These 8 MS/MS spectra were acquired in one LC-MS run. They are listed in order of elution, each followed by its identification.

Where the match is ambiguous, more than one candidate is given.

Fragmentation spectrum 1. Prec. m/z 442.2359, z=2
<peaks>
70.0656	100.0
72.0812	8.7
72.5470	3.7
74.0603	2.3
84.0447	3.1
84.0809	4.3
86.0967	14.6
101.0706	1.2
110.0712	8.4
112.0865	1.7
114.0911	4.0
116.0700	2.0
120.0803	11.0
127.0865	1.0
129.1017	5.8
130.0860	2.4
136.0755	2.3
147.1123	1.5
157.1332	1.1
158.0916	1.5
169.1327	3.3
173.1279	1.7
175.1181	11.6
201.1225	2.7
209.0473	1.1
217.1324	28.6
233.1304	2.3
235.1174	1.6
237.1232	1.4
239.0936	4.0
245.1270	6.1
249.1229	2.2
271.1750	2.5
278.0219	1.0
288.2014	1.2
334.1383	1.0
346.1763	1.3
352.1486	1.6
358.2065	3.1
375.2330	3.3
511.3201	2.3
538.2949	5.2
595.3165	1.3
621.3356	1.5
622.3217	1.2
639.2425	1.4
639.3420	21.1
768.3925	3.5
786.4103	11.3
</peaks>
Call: PFTYSIR
Certainty: 0.99
Alternative assignments: nothing close
Matched peaks: y_1 (175.1181), y_2 (288.2014), y_3 (375.2330), y_4 (538.2949), y_5 (639.3420), y_6 (786.4103), b_2 (245.1270), b_3 (346.1763), y_1-NH3 (158.0916), y_2-NH3 (271.1750), y_3-NH3 (358.2065), y_5-H2O (621.3356), y_5-NH3 (622.3217), y_6-H2O (768.3925), a_2 (217.1324), internal-SI-CO (173.1279), internal-SI (201.1225), internal-FT (249.1229), internal-TYS-H2O (334.1383), internal-TYS (352.1486), imm P (70.0656), imm T (74.0603), imm L/I (86.0967), imm R-NH3 (112.0865), imm F (120.0803), imm Y (136.0755)

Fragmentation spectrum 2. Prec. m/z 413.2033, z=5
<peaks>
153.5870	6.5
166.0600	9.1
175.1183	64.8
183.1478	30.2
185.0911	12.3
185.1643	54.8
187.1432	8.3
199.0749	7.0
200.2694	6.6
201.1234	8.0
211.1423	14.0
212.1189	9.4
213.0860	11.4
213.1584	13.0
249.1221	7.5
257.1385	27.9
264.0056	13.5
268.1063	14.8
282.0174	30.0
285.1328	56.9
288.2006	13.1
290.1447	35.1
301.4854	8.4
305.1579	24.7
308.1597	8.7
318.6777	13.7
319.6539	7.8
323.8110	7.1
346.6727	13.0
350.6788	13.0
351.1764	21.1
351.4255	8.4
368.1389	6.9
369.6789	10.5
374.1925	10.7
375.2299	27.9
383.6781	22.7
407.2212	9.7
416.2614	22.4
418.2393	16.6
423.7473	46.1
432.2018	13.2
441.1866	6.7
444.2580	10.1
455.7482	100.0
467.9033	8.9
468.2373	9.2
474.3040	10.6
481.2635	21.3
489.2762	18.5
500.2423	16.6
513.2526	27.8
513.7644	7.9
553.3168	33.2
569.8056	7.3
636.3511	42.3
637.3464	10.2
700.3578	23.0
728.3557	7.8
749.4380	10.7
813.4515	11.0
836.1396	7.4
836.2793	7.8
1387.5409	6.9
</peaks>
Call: FHFLDVREDHEFAKDR with an M+1 precursor
Certainty: 0.99
Alternative assignments: nothing close
Matched peaks: y_1 (175.1183), y_2 (290.1447), y_3 (418.2393), y_4 (489.2762), y_5 (636.3511), y_5++ (318.6777), y_7+++ (301.4854), y_11+++ (467.9033), b_2 (285.1328), b_3 (432.2018), y_6-H2O++ (374.1925), b_8-H2O++ (513.7644), a_2 (257.1385), internal-DVRE (500.2423), y_11+++ iso1 (468.2373)

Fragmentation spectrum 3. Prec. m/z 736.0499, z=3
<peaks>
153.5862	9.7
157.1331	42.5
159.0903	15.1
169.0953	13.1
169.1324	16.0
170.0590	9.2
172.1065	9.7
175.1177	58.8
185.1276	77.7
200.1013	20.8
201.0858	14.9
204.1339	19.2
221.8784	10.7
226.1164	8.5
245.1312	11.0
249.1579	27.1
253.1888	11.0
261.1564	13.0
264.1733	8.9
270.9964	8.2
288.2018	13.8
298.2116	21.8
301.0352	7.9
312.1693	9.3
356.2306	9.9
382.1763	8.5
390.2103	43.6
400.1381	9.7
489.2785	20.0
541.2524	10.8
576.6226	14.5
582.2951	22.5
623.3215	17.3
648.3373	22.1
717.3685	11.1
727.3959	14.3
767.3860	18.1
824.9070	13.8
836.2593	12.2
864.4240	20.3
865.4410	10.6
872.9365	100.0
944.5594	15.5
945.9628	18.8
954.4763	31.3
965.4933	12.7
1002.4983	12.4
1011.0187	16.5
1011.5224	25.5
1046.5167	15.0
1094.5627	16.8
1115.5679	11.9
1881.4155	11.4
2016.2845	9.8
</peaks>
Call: IAIYPNTHYLIAPDRYER with an M+1 precursor
Certainty: 0.90
Alternative assignments: nothing close
Matched peaks: y_1 (175.1177), y_4 (623.3215), y_4++ (312.1693), y_10++ (648.3373), y_12++ (767.3860), y_14++ (872.9365), y_15++ (954.4763), y_16++ (1011.0187), y_17++ (1046.5167), b_2 (185.1276), b_3 (298.2116), y_8-NH3 (1002.4983), y_9-NH3 (1115.5679), y_14-NH3++ (864.4240), y_15-NH3++ (945.9628), a_2 (157.1331), internal-AP (169.0953), y_16++ iso1 (1011.5224)

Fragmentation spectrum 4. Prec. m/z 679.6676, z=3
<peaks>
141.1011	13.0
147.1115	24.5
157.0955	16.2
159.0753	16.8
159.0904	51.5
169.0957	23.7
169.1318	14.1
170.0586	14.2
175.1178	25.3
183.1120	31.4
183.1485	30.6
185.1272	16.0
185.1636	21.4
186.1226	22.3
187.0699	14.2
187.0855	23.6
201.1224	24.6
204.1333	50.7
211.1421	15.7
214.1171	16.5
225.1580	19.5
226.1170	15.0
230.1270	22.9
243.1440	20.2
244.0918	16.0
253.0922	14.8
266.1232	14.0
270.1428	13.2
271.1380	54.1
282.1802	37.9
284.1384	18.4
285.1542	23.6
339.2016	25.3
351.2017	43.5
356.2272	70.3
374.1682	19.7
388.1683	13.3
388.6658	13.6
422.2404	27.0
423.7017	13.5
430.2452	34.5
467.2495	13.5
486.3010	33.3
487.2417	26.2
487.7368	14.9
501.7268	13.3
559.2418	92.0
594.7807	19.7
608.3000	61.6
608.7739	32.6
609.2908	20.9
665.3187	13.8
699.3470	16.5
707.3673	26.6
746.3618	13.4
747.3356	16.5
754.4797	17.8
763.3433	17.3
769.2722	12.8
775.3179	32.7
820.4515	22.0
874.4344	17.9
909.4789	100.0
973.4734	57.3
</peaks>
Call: AWDHQHVQDVLVGEAFGK with an M+1 precursor
Certainty: 0.98
Alternative assignments: nothing close
Matched peaks: y_1 (147.1115), y_2 (204.1333), y_3 (351.2017), y_4 (422.2404), y_6 (608.3000), y_7 (707.3673), y_8 (820.4515), b_6 (775.3179), b_6++ (388.1683), b_8++ (501.7268), b_9++ (559.2418), b_10++ (608.7739), b_11++ (665.3187), y_2-H2O (186.1226), a_2 (230.1270), imm W (159.0904)

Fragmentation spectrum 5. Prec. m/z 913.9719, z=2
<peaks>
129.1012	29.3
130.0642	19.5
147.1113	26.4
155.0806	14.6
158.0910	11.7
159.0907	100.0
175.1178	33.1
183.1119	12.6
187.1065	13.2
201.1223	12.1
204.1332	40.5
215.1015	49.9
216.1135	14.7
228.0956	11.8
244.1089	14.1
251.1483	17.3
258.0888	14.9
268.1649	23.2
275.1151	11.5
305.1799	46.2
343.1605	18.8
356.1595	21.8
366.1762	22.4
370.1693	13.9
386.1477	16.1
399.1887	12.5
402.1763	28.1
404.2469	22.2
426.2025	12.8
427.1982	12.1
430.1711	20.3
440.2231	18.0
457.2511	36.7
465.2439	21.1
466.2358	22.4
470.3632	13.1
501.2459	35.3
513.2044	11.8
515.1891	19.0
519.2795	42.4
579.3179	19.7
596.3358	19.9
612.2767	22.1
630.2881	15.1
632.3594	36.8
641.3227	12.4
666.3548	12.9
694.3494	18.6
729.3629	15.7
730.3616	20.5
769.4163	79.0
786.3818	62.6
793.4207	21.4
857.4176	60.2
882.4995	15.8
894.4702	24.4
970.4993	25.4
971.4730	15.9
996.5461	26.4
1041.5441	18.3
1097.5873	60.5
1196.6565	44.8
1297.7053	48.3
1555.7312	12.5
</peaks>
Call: VDAGWTVTNIHLDVTGK with an M+1 precursor
Certainty: 0.99
Alternative assignments: nothing close
Matched peaks: y_1 (147.1113), y_2 (204.1332), y_3 (305.1799), y_4 (404.2469), y_5 (519.2795), y_6 (632.3594), y_7 (769.4163), y_8 (882.4995), y_9 (996.5461), y_10 (1097.5873), y_11 (1196.6565), y_12 (1297.7053), b_2 (215.1015), b_4 (343.1605), b_6 (630.2881), b_7 (729.3629), y_1-H2O (129.1012), b_6-H2O (612.2767), a_2 (187.1065), internal-TV-H2O (183.1119), internal-TV (201.1223), internal-GW-CO (216.1135), internal-GW (244.1089), internal-IH (251.1483), internal-HLD (366.1762), internal-DAGW (430.1711), internal-HLDV (465.2439), internal-TNIH (466.2358), imm W (159.0907), b_7 iso1 (730.3616)

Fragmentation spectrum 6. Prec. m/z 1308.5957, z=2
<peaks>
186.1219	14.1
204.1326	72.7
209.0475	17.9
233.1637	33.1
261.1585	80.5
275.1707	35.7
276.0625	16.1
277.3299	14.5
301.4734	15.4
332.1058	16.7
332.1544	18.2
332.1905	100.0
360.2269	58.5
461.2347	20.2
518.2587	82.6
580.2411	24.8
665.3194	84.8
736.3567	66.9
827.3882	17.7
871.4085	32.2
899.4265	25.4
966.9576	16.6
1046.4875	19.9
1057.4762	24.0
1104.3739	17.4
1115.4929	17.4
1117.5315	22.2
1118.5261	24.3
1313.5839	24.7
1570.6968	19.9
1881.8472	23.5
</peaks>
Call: FLVVC[Carbamidomethyl]DHGEGAQGQAFYAFGEGAGK with an M+1 precursor
Certainty: 0.95
Alternative assignments: nothing close
Matched peaks: y_2 (204.1326), y_3 (275.1707), y_4 (332.1905), y_5 (461.2347), y_6 (518.2587), y_7 (665.3194), y_8 (736.3567), y_9 (899.4265), y_10 (1046.4875), y_11 (1117.5315), y_19 (1881.8472), b_2 (261.1585), b_3 (360.2269), b_7 (871.4085), b_9 (1057.4762), b_12 (1313.5839), y_2-H2O (186.1219), a_2 (233.1637), internal-C[Carbamidomethyl]D (276.0625), y_11 iso1 (1118.5261)

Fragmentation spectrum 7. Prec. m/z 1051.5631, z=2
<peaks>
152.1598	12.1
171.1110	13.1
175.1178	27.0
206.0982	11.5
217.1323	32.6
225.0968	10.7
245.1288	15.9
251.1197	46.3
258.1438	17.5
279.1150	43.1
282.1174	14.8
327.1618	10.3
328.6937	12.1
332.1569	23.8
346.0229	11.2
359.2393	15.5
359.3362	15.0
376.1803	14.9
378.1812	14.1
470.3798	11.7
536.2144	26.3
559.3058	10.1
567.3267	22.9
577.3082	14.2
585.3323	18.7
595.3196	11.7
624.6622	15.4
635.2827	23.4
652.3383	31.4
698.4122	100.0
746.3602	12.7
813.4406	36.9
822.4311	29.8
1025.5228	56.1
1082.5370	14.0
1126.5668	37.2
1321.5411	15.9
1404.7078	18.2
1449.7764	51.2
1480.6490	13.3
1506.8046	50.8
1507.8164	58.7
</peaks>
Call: AVSLSHGPLLTPDDLPEAIR with an M+1 precursor
Certainty: 0.99
Alternative assignments: nothing close
Matched peaks: y_1 (175.1178), y_3 (359.2393), y_5 (585.3323), y_6 (698.4122), y_7 (813.4406), y_9 (1025.5228), y_10 (1126.5668), y_13 (1449.7764), y_14 (1506.8046), y_15++ (822.4311), b_2 (171.1110), b_3 (258.1438), b_6 (595.3196), b_7 (652.3383), y_5-H2O (567.3267), b_6-H2O (577.3082), internal-SH (225.0968), internal-SHG (282.1174), y_14 iso1 (1507.8164)

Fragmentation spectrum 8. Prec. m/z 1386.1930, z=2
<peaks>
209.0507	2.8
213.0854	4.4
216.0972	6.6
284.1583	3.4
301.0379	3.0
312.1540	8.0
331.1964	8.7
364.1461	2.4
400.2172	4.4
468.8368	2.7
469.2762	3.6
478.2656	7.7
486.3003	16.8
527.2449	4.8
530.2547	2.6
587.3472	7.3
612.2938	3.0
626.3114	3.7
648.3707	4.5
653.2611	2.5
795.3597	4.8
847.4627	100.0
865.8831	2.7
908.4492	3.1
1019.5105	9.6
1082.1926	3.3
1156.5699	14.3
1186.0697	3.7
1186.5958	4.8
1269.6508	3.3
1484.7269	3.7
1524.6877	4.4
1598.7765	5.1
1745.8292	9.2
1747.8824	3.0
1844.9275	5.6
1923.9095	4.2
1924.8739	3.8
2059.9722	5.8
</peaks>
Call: LATNPDVSQVFNSQIHGDPYTPTLR with an M+1 precursor
Certainty: 0.99
Alternative assignments: nothing close
Matched peaks: y_4 (486.3003), y_5 (587.3472), y_7 (847.4627), y_9 (1019.5105), y_10 (1156.5699), y_11 (1269.6508), y_13 (1484.7269), y_14 (1598.7765), y_16 (1844.9275), y_21++ (1186.0697), b_4 (400.2172), b_6 (612.2938), b_18 (1923.9095), y_4-NH3 (469.2762), b_9-H2O (908.4492), internal-PD (213.0854), internal-TN (216.0972), internal-PDV (312.1540), internal-PDVSQ (527.2449), internal-PDVSQV (626.3114)

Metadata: Source species: Nitrospira moscoviensis. Sample conditions: run type: fraction series; strain: M-1; genome: NZ_CP011801.1; material: cells; medium: NOB mineral salts medium with nitrite; setting: membrane bioreactor, steady state; extract: soluble protein fraction, high pH reversed-phase fractionated; fraction: high pH fraction 6. The sample was digested using trypsin. The experiment used Q Exactive as its mass spectrometer.